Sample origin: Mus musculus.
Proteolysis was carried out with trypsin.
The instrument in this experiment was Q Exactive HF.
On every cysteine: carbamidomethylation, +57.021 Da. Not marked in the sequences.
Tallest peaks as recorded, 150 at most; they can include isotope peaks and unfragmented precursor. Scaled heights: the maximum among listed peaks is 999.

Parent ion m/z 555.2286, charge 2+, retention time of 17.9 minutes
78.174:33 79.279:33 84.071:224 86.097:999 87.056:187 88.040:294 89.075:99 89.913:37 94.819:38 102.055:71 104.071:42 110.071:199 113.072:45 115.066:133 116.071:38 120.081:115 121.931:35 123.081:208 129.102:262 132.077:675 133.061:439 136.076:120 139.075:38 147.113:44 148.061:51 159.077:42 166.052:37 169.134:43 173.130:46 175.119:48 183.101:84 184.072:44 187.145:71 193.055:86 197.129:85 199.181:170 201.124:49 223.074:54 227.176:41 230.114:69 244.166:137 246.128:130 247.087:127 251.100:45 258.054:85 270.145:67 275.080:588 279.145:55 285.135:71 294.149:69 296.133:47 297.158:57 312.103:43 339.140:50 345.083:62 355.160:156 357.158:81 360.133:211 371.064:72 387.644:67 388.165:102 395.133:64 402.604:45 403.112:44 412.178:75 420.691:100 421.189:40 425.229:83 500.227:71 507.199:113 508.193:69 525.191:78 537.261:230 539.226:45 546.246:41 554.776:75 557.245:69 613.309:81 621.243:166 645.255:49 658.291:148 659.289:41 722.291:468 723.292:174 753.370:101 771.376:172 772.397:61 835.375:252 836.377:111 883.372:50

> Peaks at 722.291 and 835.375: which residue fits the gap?
The observed gap, 113.084, agrees with the residue mass of leucine or isoleucine (L/I), 113.084.

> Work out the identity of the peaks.
86.10 imm L/I; 87.06 a1; 102.06 y1-CH4SO; 110.07 imm H; 120.08 imm F; 159.08 y2-CH4SO; 166.05 y1; 223.07 y2; 247.09 a2; 258.05 b2-NH3; 275.08 b2; 296.13 y3-CH4SO; 360.13 y3; 388.17 b3; 500.23 int(TNFH); 507.20 y4; 557.25 y5-CH4SO; 621.24 y5; 658.29 y6-CH4SO; 659.29 y6-CH4SO iso1; 722.29 y6; 723.29 y6 iso1; 771.38 y7-CH4SO; 835.38 y7; 836.38 y7 iso1

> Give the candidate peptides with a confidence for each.
* NCLTNFHGM[Oxidation], almost certain

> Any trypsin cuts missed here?
Missed cleavages: none.

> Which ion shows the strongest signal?
m/z 86.097: imm L/I, the immonium ion of leucine or isoleucine.

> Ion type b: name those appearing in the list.
b2 and b3.